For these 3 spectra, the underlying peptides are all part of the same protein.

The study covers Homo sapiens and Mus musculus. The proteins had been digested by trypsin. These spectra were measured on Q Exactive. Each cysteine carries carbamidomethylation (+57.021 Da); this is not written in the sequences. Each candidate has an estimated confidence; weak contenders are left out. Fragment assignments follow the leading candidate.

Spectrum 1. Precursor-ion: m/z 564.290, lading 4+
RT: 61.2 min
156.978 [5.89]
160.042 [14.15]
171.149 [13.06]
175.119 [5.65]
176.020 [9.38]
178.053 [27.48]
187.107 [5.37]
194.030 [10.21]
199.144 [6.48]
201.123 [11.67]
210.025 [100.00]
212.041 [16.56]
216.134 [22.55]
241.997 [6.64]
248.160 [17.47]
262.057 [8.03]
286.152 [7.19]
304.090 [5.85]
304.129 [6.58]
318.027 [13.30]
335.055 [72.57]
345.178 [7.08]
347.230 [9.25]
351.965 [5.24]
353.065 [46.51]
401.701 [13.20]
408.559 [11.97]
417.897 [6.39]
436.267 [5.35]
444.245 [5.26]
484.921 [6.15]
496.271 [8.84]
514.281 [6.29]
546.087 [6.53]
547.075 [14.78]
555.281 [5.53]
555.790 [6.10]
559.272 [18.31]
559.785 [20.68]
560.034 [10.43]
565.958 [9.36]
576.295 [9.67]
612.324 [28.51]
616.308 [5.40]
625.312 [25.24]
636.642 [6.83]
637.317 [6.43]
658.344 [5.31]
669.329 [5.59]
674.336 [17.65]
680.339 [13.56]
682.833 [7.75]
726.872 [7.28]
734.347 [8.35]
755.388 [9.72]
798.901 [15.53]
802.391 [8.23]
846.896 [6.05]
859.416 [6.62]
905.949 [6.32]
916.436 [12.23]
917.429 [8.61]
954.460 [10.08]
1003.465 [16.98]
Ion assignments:
216.13  b2
248.16  y2
345.18  b3
347.23  y3
401.70  y7(2+)
417.90  b11(3+)
444.25  b4
484.92  b14(3+)
559.27  b5
559.79  precursor-H2O(4+)
560.03  precursor-NH3(4+)
565.96  y16(3+)
576.30  y5
636.64  b18(3+)
637.32  y18(3+)
658.34  b6
680.34  y19(3+)
682.83  y13-NH3(2+)
726.87  b14(2+)
755.39  y14(2+)
798.90  y15(2+)
802.39  y7
859.42  y8
905.95  y17(2+)
916.44  y9
954.46  b18(2+)
1003.47  y10
Assignment: SKEVDVSKQLHSGGPENDVTK
Assignment confidence: 0.99

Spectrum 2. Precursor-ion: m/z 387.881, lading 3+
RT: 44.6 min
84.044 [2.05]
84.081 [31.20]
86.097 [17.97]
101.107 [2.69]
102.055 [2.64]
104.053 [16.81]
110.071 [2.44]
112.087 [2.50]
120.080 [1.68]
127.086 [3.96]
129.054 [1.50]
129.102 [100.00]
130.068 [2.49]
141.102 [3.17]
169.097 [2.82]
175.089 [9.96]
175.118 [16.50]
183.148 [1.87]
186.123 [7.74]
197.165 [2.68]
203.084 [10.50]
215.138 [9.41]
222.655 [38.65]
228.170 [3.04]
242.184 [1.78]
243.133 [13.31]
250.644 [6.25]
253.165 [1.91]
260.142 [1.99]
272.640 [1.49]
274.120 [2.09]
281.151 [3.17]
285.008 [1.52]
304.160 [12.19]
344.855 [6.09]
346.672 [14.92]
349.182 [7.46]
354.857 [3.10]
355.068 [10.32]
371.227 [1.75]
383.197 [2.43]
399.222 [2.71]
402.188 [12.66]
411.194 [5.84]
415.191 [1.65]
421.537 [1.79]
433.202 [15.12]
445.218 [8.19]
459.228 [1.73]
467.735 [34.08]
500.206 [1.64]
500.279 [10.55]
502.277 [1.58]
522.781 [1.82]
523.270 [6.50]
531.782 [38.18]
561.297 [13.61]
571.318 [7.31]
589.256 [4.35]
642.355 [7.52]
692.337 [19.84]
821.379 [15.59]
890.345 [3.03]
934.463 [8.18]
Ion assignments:
84.04  Imm-E-H2O
84.08  Imm-K-NH3
86.10  Imm-L/I
101.11  Imm-K
102.06  Imm-E
104.05  Imm-M
112.09  Imm-R-NH3
175.12  y1
215.14  int LE-CO
228.17  b2
242.18  int KL
243.13  int LE
260.14  int MK
272.64  y4-NH3(2+)
281.15  y4(2+)
304.16  y2
346.67  y5(2+)
354.86  y8(3+)
371.23  int KLE
402.19  y6-H2O(2+)
411.19  y6(2+)
415.19  y3-H2O
433.20  y3
467.74  y7(2+)
522.78  y8-H2O(2+)
523.27  y8-NH3(2+)
531.78  y8(2+)
561.30  y4
692.34  y5
821.38  y6
934.46  y7
Assignment: VKLEMKEER
Assignment confidence: 0.99

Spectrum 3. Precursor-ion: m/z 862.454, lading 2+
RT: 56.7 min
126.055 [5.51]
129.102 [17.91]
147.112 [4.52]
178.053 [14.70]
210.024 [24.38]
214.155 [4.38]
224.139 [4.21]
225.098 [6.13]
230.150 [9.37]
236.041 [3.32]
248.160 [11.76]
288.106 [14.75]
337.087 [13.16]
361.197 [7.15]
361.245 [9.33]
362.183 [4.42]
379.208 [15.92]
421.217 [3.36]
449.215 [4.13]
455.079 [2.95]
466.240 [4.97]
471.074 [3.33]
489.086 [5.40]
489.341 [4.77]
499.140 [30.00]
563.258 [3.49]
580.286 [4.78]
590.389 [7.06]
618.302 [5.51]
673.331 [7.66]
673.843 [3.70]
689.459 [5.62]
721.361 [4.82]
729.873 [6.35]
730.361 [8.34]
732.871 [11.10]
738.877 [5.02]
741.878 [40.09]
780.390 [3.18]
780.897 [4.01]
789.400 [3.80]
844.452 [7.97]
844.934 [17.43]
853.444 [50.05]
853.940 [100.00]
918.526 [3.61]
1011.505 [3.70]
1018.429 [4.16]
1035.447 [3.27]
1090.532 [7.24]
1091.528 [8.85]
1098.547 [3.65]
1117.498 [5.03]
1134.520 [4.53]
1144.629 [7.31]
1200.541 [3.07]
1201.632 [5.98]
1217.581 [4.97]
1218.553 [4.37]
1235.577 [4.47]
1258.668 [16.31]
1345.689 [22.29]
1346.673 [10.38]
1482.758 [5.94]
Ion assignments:
129.10  y1-H2O
147.11  y1
214.16  a2
224.14  b2-H2O
225.10  int HS
230.15  y2-H2O
248.16  y2
361.20  b3-H2O
361.25  y3
362.18  b3-NH3
379.21  b3
449.22  b4-NH3
466.24  b4
489.34  y4
563.26  b6-NH3
580.29  b6
590.39  y5
673.33  b13-H2O(2+)
689.46  y6
729.87  b14-H2O(2+)
730.36  b14-NH3(2+)
732.87  y14-H2O(2+)
738.88  b14(2+)
741.88  y14(2+)
780.39  b15-H2O(2+)
780.90  b15-NH3(2+)
789.40  b15(2+)
853.44  precursor-H2O(2+)
853.94  precursor-NH3(2+)
918.53  y8
1018.43  b10-NH3
1035.45  b10
1117.50  b11-NH3
1134.52  b11
1144.63  y10
1201.63  y11
1218.55  b12-NH3
1235.58  b12
1258.67  y12
1345.69  y13
1482.76  y14
Assignment: QLHSGGPENDVTKITK
Assignment confidence: 0.99

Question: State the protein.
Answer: Small kinetochore-associated protein (KNSTRN, Q9Y448, Homo sapiens).

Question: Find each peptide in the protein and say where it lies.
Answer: SKEVDVSKQLHSGGPENDVTK (117-137), QLHSGGPENDVTKITK (125-140), VKLEMKEER (278-286).

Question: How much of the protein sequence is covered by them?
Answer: The peptides cover 33 of the 316 residues, i.e. 10%.